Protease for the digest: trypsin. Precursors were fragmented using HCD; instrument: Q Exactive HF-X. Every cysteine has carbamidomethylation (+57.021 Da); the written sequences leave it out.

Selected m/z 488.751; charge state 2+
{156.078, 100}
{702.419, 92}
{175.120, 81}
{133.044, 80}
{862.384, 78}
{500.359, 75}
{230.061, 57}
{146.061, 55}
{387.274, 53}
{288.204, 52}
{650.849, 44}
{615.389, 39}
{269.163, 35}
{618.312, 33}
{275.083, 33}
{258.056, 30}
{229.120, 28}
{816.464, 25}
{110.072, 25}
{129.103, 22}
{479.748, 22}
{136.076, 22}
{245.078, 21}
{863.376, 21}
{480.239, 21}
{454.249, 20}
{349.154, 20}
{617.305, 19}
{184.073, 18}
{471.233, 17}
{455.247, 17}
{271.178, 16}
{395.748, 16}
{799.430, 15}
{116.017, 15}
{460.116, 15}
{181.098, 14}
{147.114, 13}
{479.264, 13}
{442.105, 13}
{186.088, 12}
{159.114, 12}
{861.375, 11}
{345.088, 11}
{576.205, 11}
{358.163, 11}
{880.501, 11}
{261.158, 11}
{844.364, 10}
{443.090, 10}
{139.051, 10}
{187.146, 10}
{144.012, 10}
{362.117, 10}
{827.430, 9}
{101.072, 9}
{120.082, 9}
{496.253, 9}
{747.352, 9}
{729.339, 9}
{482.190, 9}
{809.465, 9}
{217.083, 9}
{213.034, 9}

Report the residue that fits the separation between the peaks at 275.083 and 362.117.
They sit 87.034 apart, and that matches serine (S) (residue mass 87.032).

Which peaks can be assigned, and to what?
702.419 y6 | 175.120 y1 | 133.044 a1 | 500.359 y4 | 387.274 y3 | 288.204 y2 | 615.389 y5 | 275.083 b2 | 258.056 b2-NH3 | 229.120 int DL | 816.464 y7 | 479.748 parent-H2O(2+) | 480.239 parent-NH3(2+) | 271.178 y2-NH3 | 799.430 y7-NH3 | 460.116 b4-NH3 | 345.088 b3-NH3 | 362.117 b3

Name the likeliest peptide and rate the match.
* CNSDLVIR | probable, 95%

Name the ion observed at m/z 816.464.
The peak at m/z 816.464 is y7: the last 7 residues (NSDLVIR), charge 1+.

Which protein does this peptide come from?
Metalloproteinase inhibitor 1 (TIMP1, P01033), residues 36 to 43; it is shared, with other genes numbering 1.

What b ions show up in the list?
b2 and b3.